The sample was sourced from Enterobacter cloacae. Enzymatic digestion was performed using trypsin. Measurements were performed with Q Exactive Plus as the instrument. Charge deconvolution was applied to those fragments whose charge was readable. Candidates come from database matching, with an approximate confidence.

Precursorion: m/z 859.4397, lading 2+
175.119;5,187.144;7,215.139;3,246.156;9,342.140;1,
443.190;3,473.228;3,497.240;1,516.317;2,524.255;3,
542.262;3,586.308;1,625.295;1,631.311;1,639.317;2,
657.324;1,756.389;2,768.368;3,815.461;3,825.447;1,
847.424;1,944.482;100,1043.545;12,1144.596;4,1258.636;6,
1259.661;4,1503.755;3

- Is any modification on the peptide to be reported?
  No modification to report.

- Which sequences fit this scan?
  TISGTNTVPSTQVADAR 99%

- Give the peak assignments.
  y_1 175.12
a_2 187.14
b_2 215.14
y_2 246.16
b_7-H2O 657.32
b_8-H2O 756.39
y_8 847.42
y_9 944.48
y_10 1043.55
y_11 1144.60
y_12 1258.64
y_15 1503.76

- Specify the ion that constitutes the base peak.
  m/z 944.482 corresponds to y_9, i.e. the last 9 residues (PSTQVADAR), charge 1+.

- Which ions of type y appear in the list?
  y1, y2, y8, y9, y10, y11, y12 and y15.